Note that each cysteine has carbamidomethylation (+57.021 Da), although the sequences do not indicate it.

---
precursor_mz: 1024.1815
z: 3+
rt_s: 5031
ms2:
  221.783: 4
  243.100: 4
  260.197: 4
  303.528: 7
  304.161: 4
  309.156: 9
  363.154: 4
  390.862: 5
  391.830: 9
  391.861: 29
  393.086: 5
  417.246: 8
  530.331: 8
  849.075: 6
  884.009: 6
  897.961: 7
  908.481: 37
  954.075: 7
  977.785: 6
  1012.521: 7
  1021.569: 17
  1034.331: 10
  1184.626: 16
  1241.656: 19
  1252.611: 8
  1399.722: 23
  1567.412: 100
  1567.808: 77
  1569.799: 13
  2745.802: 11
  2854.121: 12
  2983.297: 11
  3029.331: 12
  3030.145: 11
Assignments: y2 at 304.161, y3 at 417.246, y4 at 530.331, y7 at 908.481, b11 at 1012.521, y8 at 1021.569, y9 at 1184.626, y10 at 1241.656, y12 at 1399.722, y14 at 1567.808
Potential peptides:
* VEGVADGSALLSWSMPAGTGYISQYIIER	0.90
Mods: none
Chemical formula: C137H212N34O44S
Calculated mass: 3069.5117 Da
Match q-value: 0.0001

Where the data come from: The sample originates from Schistosoma mansoni. The sample: material: esophageal fragment; time: adult, 45 days after mouse infection. Protease used: trypsin.